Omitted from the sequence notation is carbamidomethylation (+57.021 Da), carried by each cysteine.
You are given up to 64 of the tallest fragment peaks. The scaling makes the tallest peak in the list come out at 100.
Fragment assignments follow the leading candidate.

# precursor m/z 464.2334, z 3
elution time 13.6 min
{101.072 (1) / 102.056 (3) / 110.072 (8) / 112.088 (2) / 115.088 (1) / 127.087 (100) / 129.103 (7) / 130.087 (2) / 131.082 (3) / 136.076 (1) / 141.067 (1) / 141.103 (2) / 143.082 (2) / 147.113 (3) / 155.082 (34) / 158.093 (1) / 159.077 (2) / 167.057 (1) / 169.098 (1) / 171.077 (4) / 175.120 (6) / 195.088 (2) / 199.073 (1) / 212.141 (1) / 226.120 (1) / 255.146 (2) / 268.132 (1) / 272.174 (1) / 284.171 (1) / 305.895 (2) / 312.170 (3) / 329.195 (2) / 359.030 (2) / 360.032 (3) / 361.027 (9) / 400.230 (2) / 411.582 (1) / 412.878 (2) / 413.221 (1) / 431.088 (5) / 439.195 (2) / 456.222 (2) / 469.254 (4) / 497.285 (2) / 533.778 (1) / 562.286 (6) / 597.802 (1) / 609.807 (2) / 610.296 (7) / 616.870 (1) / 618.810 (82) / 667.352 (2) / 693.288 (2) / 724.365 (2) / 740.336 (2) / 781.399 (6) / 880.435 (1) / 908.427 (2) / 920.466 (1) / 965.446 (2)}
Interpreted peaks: 127.087 a2; 618.810 y13^2+; 155.082 b2; 610.296 b6; 562.286 y12^2+; 175.120 y1; 781.399 y9; 171.077 int(P(ox)G); 469.254 y10^2+; 102.056 Imm-E; 312.170 y3-NH3; 112.088 Imm-R-NH3; 456.222 int(P(ox)GER); 400.230 y4; 667.352 y7; 329.195 y3; 497.285 y5; 412.878 y13^3+; 141.103 int(PA-CO); 255.146 y2-NH3; 143.082 int(P(ox)G-CO); 439.195 b10-NH3^2+; 609.807 y13-H2O^2+; 169.098 int(PA); 158.093 y1-NH3; 268.132 b3; 272.174 y2; 920.466 y10-NH3; 533.778 y11^2+; 226.120 int(GPA)
Best hit: GPP(ox)GERGGP(ox)GPAGPR
Confidence: 0.75
Measured neutral mass: 1389.678 Da

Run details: The specimen is from Mus musculus. Sample details: material: back skin; extract: enzymatic decellularization (phospholipase A2). Cleavage enzyme: trypsin. Analysis was carried out on Q Exactive HF.